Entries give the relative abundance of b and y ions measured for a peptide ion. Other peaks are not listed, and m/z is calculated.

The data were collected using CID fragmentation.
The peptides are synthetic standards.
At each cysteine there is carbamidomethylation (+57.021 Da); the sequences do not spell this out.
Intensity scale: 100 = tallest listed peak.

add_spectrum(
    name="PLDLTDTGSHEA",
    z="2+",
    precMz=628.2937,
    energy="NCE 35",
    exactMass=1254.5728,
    ions=[(1045.443,100,"y10"),(817.332,85,"y8"),(601.258,68,"y6"),(583.770,62,"b11++"),(326.171,61,"b3"),(716.285,58,"y7"),(655.330,39,"b6"),(930.416,34,"y9"),(540.303,33,"b5"),(579.767,31,"y11++"),(439.255,29,"b4"),(519.249,26,"b10++"),(211.144,25,"b2"),(756.377,23,"b7"),(500.210,22,"y5"),(1158.527,14,"y11"),(523.225,12,"y10++"),(813.399,10,"b8"),(443.188,9,"y4"),(1037.490,9,"b10"),(356.156,8,"y3"),(900.431,5,"b9"),(219.098,2,"y2"),(409.170,2,"y8++")]
)

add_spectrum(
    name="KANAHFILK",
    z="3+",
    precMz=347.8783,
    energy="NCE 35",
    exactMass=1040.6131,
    ions=[(457.266,100,"y8++"),(520.349,41,"y4"),(448.261,38,"b8++"),(260.197,18,"y2"),(261.643,17,"b5++"),(147.113,14,"y1"),(373.281,14,"y3"),(391.719,14,"b7++"),(421.748,12,"y7++"),(130.602,11,"y2++"),(329.208,5,"y5++"),(335.177,5,"b6++"),(522.278,5,"b5"),(385.219,4,"b4"),(364.726,3,"y6++"),(314.182,2,"b3"),(657.408,2,"y5"),(728.445,2,"y6"),(669.347,1,"b6")]
)

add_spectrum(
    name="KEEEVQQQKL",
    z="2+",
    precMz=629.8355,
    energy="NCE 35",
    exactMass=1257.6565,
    ions=[(999.474,100,"b8"),(743.357,87,"b6"),(615.298,77,"b5"),(1001.526,48,"y8"),(516.230,47,"b4"),(1130.569,46,"y9"),(872.484,37,"y7"),(260.197,33,"y2"),(644.373,26,"y5"),(871.416,25,"b7"),(388.255,20,"y3"),(564.288,19,"b9++"),(258.145,17,"b2"),(387.187,13,"b3"),(1127.569,8,"b9"),(500.241,4,"b8++"),(501.267,4,"y8++"),(565.788,3,"y9++"),(322.690,2,"y5++"),(372.224,1,"y6++")]
)